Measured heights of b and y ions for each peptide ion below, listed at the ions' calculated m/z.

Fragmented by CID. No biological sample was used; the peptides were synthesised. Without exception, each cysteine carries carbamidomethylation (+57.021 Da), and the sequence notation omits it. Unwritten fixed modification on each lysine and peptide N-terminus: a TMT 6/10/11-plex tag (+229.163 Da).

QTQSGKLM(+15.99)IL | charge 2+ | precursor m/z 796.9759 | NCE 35
358.229	12	b(1)
459.276	6	b(2)
460.296	1	y(6)²⁺
544.827	21	b(6)²⁺
567.841	1	y(8)²⁺
587.335	19	b(3)
601.369	44	b(7)²⁺
674.367	50	b(4)
731.389	100	b(5)
862.563	1	y(5)
919.585	7	y(6)
1006.617	10	y(7)
1088.646	5	b(6)
1134.675	4	y(8)
1201.730	4	b(7)
1235.723	12	y(9)

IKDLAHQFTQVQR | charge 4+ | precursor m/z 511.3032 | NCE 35
175.119	2	y(1)
303.178	5	y(2)
316.180	1	y(5)²⁺
379.578	13	b(6)³⁺
389.714	1	y(6)²⁺
402.246	8	y(3)
408.273	33	b(3)²⁺
422.264	100	b(7)³⁺
453.743	6	y(7)²⁺
464.815	7	b(4)²⁺
471.287	27	b(8)³⁺
500.334	53	b(5)²⁺
504.969	4	b(9)³⁺
522.273	4	y(8)²⁺
530.305	10	y(4)
547.656	9	b(10)³⁺
568.863	68	b(6)²⁺
580.678	4	b(11)³⁺
614.333	10	y(10)²⁺
623.365	4	b(12)³⁺
631.352	30	y(5)
632.893	15	b(7)²⁺
706.427	2	b(8)²⁺
778.421	29	y(6)
906.479	6	y(7)
999.660	2	b(5)

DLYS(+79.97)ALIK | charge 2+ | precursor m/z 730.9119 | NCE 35
345.197	14	b(1)
376.276	57	y(1)
420.743	2	y(5)²⁺
458.281	13	b(2)
489.360	29	y(2)
502.275	2	y(6)²⁺
558.817	4	y(7)²⁺
602.444	16	y(3)
621.345	19	b(3)
673.481	100	y(4)
788.343	2	b(4)
840.479	7	y(5)
859.380	2	b(5)
972.464	17	b(6)
1003.543	3	y(6)
1085.548	20	b(7)
1116.627	8	y(7)

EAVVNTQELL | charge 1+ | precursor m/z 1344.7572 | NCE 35
430.250	34	b(2)
502.287	8	y(4)
529.318	79	b(3)
603.335	1	y(5)
628.387	68	b(4)
742.430	51	b(5)
816.446	8	y(7)
843.477	43	b(6)
915.515	1	y(8)
971.536	40	b(7)
1100.578	100	b(8)
1213.663	66	b(9)

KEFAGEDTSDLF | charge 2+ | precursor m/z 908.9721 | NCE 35
560.824	6	b(6)²⁺
587.428	2	b(1)
618.337	34	b(7)²⁺
668.861	4	b(8)²⁺
712.377	4	b(9)²⁺
716.471	3	b(2)
769.891	100	b(10)²⁺
826.346	33	y(7)
863.539	2	b(3)
934.576	3	b(4)
1120.640	2	b(6)
1235.667	2	b(7)

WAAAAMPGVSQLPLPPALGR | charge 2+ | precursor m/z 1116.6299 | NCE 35
345.224	2	y(3)
416.250	8	b(1)
487.287	14	b(2)
513.314	2	y(5)
531.327	1	y(10)²⁺
558.324	20	b(3)
610.367	19	y(6)
629.361	31	b(4)
652.888	1	y(13)²⁺
700.398	63	b(5)
701.414	16	y(14)²⁺
723.451	2	y(7)
766.935	2	y(15)²⁺
802.453	2	y(16)²⁺
820.504	24	y(8)
831.438	53	b(6)
837.972	2	y(17)²⁺
873.490	1	y(18)²⁺
909.009	1	y(19)²⁺
928.491	17	b(7)
933.588	8	y(9)
985.513	5	b(8)
1061.647	6	y(10)
1084.581	71	b(9)
1148.679	13	y(11)
1171.613	2	b(10)
1247.747	4	y(12)
1299.672	9	b(11)
1304.769	9	y(13)
1401.821	100	y(14)
1412.756	14	b(12)
1509.809	2	b(13)
1532.862	18	y(15)
1603.899	15	y(16)
1622.893	12	b(14)
1674.936	9	y(17)
1745.973	8	y(18)
1816.998	9	b(16)
1888.035	2	b(17)

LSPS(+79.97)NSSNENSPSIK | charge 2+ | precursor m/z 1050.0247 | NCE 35
343.254	21	b(1)
376.276	98	y(1)
430.286	82	b(2)
489.360	16	y(2)
502.285	4	y(7)²⁺
527.339	14	b(3)
559.306	3	y(8)²⁺
576.392	10	y(3)
602.822	2	y(9)²⁺
646.338	6	y(10)²⁺
673.445	100	y(4)
694.337	10	b(4)
703.360	32	y(11)²⁺
760.477	46	y(5)
786.859	31	y(12)²⁺
808.380	17	b(5)
835.385	8	y(13)²⁺
874.520	54	y(6)
878.901	14	y(14)²⁺
895.412	15	b(6)
982.444	49	b(7)
1003.562	48	y(7)
1096.487	10	b(8)
1117.605	22	y(8)
1204.637	21	y(9)
1225.530	20	b(9)
1291.669	25	y(10)
1339.573	16	b(10)
1405.712	46	y(11)
1426.605	10	b(11)
1523.658	5	b(12)
1572.710	44	y(12)
1610.690	2	b(13)
1669.763	38	y(13)
1723.774	9	b(14)
1756.795	8	y(14)

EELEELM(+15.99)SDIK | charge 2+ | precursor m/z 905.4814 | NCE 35
359.213	7	b(1)
376.276	21	y(1)
488.255	21	b(2)
489.360	100	y(2)
601.339	14	b(3)
691.419	14	y(4)
730.382	21	b(4)
838.454	14	y(5)
859.425	29	b(5)
972.509	21	b(6)
1321.603	14	b(9)
1322.708	43	y(9)

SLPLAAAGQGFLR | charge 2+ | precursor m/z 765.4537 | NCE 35
317.202	27	b(1)
430.286	31	b(2)
492.293	2	y(4)
527.339	2	b(3)
550.814	1	y(11)²⁺
620.352	1	y(5)
640.423	12	b(4)
677.373	8	y(6)
711.460	14	b(5)
748.410	7	y(7)
782.497	12	b(6)
819.447	14	y(8)
853.534	9	b(7)
890.484	14	y(9)
910.556	4	b(8)
1003.568	5	y(10)
1038.615	4	b(9)
1095.636	3	b(10)
1100.621	100	y(11)
1213.705	12	y(12)
1242.704	4	b(11)
1355.788	5	b(12)